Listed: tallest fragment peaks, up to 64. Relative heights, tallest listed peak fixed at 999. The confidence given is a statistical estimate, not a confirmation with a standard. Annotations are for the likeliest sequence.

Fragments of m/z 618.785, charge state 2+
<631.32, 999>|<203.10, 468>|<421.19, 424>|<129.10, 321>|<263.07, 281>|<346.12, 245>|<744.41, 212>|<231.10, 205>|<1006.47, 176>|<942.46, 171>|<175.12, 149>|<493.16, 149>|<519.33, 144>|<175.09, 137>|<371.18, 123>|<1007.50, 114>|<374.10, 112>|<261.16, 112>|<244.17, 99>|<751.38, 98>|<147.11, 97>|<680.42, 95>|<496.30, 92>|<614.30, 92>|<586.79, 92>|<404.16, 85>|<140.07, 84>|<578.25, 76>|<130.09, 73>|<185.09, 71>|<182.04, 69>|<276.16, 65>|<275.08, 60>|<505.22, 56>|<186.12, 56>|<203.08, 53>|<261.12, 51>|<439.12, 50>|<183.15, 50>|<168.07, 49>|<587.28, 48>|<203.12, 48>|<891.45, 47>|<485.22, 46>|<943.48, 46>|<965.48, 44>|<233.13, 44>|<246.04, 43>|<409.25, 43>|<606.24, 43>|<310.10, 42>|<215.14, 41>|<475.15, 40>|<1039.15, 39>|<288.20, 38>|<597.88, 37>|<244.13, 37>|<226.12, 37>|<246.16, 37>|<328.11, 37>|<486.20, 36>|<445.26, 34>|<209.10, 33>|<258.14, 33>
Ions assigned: y1 (147.11), y2 (261.16), y3 (421.19), y5 (631.32), y6 (744.41), y7 (891.45), y8 (1006.47), b2 (231.10), b3 (346.12), b4 (493.16), b5 (606.24), y1-H2O (129.10), y1-NH3 (130.09), y3-NH3 (404.16), y5-NH3 (614.30), b3-H2O (328.11), b4-H2O (475.15), a2 (203.10), a5 (578.25), precursor-CH4SO++ (586.79), internal M(+15.99)L-CO (233.13), internal M(+15.99)L (261.12), internal DM(+15.99) (263.07), internal C(+57.02)N (275.08), internal PIC(+57.02) (371.18), internal PIC(+57.02)N (485.22)
Proposed peptide: TEDM(+15.99)LPIC(+57.02)NK
Estimated confidence: near certain
Other contenders: none
Modifications: oxidation on M4 and carbamidomethylation on C8 | Formula: C50H85N13O19S2 | Monoisotopic mass: 1235.5526 Da | Explained intensity: 64% | Backbone bonds with an ion: 7 of 9 | From protein: Oxaloacetate decarboxylase alpha subunit (lpg0466, Q5ZYA6) | Position in protein: 31-40 | Organism: Legionella pneumophila

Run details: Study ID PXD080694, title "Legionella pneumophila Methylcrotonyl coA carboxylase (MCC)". The study covers Legionella pneumophila subsp. pneumophila and Legionella pneumophila subsp. pneumophila str. Philadelphia 1. Endogenous methylcrotonyl-CoA carboxylase from Legionella pneumophila was purified by affinity chromatography and resolved by SDS-PAGE. Excised gel bands were analysed by mass spectrometry to confirm the protein components identified in the cryo-EM structure. Conditions of this sample: strain: Philadelphia 1 (ATCC 33152); extract: StrepXT affinity purification, SDS-PAGE gel band. Digestion protease: trypsin. Acquired on Orbitrap Exploris 240.